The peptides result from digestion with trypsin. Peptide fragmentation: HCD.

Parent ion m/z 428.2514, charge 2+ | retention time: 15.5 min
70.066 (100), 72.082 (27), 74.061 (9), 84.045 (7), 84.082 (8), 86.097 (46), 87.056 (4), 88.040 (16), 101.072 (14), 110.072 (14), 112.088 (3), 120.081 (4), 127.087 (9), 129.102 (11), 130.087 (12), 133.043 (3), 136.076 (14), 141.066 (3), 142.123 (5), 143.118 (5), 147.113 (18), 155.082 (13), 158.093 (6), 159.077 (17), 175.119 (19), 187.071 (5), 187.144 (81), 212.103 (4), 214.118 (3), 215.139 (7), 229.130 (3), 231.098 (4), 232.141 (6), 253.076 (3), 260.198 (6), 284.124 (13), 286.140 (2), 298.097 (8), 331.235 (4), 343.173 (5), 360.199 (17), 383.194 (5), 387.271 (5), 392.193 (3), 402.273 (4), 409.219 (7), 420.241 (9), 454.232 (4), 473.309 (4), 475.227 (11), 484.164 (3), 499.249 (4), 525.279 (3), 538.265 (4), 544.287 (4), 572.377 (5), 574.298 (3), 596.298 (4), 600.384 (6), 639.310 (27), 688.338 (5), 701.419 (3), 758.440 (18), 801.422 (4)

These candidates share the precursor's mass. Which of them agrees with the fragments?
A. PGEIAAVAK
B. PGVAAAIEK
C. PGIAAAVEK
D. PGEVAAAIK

Option D. Matched b and y ions stand at 6 for A, 4 for B, 4 for C and 13 for D.

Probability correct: 0.99
Peaks accounted for: 70.066 -> immonium P, 86.097 -> immonium L/I, 72.082 -> immonium V, 147.113 -> y1, 758.440 -> y8, 159.077 -> internal-GE-CO, 155.082 -> b2, 284.124 -> b3, 130.087 -> y1-NH3, 129.102 -> y1-H2O, 127.087 -> a2, 84.082 -> immonium K-NH3, 84.045 -> immonium E-H2O, 260.198 -> y2, 383.194 -> b4, 572.377 -> y6, 187.071 -> internal-GE, 596.298 -> b7, 473.309 -> y5, 402.273 -> y4, 454.232 -> b5, 331.235 -> y3, 701.419 -> y7, 214.118 -> internal-AAA, 286.140 -> internal-GEV